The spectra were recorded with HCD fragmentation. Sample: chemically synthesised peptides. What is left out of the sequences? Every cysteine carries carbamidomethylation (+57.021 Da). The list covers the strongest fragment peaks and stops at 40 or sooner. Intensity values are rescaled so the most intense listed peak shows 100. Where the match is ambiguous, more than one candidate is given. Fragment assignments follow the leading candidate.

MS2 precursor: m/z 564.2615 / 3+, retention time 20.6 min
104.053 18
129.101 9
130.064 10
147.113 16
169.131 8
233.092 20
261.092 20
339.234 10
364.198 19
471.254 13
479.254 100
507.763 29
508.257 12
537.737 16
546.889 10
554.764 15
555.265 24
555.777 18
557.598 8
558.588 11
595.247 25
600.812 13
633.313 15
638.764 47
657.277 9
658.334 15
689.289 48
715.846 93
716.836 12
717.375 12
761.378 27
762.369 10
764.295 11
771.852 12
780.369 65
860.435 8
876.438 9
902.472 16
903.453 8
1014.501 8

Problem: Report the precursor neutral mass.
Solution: That works out to 1689.763 Da: (m/z − 1.00728) × 3.

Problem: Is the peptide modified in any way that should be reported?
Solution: No.

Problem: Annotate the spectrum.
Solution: 147.113 = y1 +K, 717.375 = y6, 902.472 = y8 +GQ, 600.812 = y11²⁺ +AQV, 658.334 = y12²⁺ +D, 715.846 = y13²⁺ +D, 780.369 = y14²⁺ +E, 261.092 = b2 +ME, 129.101 = y1-H2O, 771.852 = y14-NH3²⁺, 233.092 = a2, 558.588 = prec-NH3³⁺, 104.053 = Imm-M

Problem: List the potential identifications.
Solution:
1) MEDDAQVGQGEDLRK | near certain, 99%

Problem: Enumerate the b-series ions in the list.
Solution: b2.

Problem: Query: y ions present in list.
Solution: y1, y6, y8, y11, y12, y13 and y14.

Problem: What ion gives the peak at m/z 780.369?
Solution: At m/z 780.369: y14²⁺, corresponding to the last 14 residues (EDDAQVGQGEDLRK), charge 2+.